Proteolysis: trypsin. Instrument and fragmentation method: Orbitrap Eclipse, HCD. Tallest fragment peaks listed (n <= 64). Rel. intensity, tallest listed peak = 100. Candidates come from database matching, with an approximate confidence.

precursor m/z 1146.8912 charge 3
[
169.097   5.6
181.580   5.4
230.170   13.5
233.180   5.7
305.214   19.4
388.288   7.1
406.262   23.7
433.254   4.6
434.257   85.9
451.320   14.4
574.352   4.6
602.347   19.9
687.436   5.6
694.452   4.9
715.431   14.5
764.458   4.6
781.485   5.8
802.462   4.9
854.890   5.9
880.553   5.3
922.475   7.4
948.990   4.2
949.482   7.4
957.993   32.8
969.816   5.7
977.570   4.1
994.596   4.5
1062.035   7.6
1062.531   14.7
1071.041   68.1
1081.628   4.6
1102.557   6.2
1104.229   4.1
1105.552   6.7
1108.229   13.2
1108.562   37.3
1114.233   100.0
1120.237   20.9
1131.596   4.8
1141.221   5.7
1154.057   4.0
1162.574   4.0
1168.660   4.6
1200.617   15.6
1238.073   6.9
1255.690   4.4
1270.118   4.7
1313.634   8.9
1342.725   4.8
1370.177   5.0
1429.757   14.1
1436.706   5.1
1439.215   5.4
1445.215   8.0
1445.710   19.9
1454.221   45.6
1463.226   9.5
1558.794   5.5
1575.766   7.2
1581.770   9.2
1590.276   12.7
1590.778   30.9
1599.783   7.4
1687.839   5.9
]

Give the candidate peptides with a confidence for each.
#1 [+304.2071]-EPAISSQNS[+79.9663]PEAREESSSSSNVSSRK[+304.2071], confident, 99%

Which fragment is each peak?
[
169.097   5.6 [int PA]
181.580   5.4 [unknown]
230.170   13.5 [unknown]
233.180   5.7 [unknown]
305.214   19.4 [intact tag]
388.288   7.1 [unknown]
406.262   23.7 [a1+]
433.254   4.6 [unknown]
434.257   85.9 [b1+]
451.320   14.4 [y1+]
574.352   4.6 [a3+]
602.347   19.9 [b3+]
687.436   5.6 [a4+]
694.452   4.9 [y3+]
715.431   14.5 [b4+]
764.458   4.6 [y4-NH3+]
781.485   5.8 [y4+]
802.462   4.9 [b5+]
854.890   5.9 [unknown]
880.553   5.3 [y5+]
922.475   7.4 [y14++]
948.990   4.2 [y15-H2O++]
949.482   7.4 [y15-NH3++]
957.993   32.8 [y15++]
969.816   5.7 [unknown]
977.570   4.1 [y6-NH3+]
994.596   4.5 [y6+]
1062.035   7.6 [y17-H2O++]
1062.531   14.7 [y17-NH3++]
1071.041   68.1 [y17++]
1081.628   4.6 [y7+]
1102.557   6.2 [unknown]
1104.229   4.1 [unknown]
1105.552   6.7 [y18-H3PO4++]
1108.229   13.2 [unknown]
1108.562   37.3 [unknown]
1114.233   100.0 [precursor-H3PO4+++]
1120.237   20.9 [unknown]
1131.596   4.8 [b8+]
1141.221   5.7 [precursor-NH3+++]
1154.057   4.0 [unknown]
1162.574   4.0 [y19-H3PO4++]
1168.660   4.6 [y8+]
1200.617   15.6 [b9-H3PO4+]
1238.073   6.9 [unknown]
1255.690   4.4 [y9+]
1270.118   4.7 [y21-H3PO4++]
1313.634   8.9 [y22-H3PO4++]
1342.725   4.8 [y10+]
1370.177   5.0 [y23-H3PO4++]
1429.757   14.1 [y11+]
1436.706   5.1 [unknown]
1439.215   5.4 [unknown]
1445.215   8.0 [unknown]
1445.710   19.9 [unknown]
1454.221   45.6 [y25-H3PO4++]
1463.226   9.5 [unknown]
1558.794   5.5 [y12+]
1575.766   7.2 [unknown]
1581.770   9.2 [unknown]
1590.276   12.7 [unknown]
1590.778   30.9 [unknown]
1599.783   7.4 [unknown]
1687.839   5.9 [y13+]
]

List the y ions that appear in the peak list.
y1, y3, y4, y5, y6, y7, y8, y9, y10, y11, y12, y13, y14, y15 and y17.

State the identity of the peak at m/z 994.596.
m/z 994.596 represents y6+, namely the last 6 residues (NVSSRK), charge 1+.